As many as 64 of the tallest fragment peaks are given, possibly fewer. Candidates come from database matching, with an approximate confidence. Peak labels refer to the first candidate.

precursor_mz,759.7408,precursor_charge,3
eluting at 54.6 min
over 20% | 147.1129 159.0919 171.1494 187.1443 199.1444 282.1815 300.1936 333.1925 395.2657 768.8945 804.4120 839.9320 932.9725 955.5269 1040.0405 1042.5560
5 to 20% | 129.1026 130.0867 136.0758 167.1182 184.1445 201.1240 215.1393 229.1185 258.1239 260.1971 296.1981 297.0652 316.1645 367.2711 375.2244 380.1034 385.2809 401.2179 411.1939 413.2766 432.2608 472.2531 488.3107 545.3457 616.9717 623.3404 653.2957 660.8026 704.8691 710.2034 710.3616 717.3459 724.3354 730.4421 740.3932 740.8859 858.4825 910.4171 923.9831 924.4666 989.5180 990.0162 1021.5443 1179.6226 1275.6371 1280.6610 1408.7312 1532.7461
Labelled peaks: y1-H2O = 129.1026; y1-NH3 = 130.0867; y1 = 147.1129; imm W = 159.0919; a2 = 171.1494; internal TI-CO = 187.1443; b2 = 199.1444; internal VT = 201.1240; internal TI = 215.1393; internal DL = 229.1185; internal WA = 258.1239; b3-H2O = 282.1815; b3 = 300.1936; y2-NH3 = 316.1645; y2 = 333.1925; a4 = 385.2809; b4-H2O = 395.2657; internal TIW = 401.2179; b4 = 413.2766; y3 = 432.2608; internal TIWA = 472.2531; y4 = 545.3457; internal PPTDLV = 623.3404; y13²⁺ = 704.8691; y14²⁺ = 740.3932; y15²⁺ = 768.8945; y16²⁺ = 804.4120; y17²⁺ = 839.9320; y7 = 858.4825; y18-NH3²⁺ = 924.4666; y18²⁺ = 932.9725; y8 = 955.5269; y19²⁺ = 989.5180; y19²⁺ 13C = 990.0162; y20²⁺ = 1040.0405; y9 = 1042.5560; y10 = 1179.6226; y11 = 1280.6610; y13 = 1408.7312
Best hit: VVTIWAAGAGATHSPPTDLVWK, 99%
Modified residues: none | Molecular formula: C106H161N27O29 | Calculated monoisotopic mass: 2276.1954 Da | Precursor mass error: +2.3 ppm | Share of listed intensity explained: 83% | Backbone bonds with an ion: 17 of 21 | Protein match: Prelamin-A/C (LMNA, P02545) | Species: Homo sapiens | Measured neutral mass: 2276.201 Da | Residues the ladder does not order: G10-A11, P16-D18

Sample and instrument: In terms of species, the sample is from Homo sapiens. Fragmentation technique: HCD.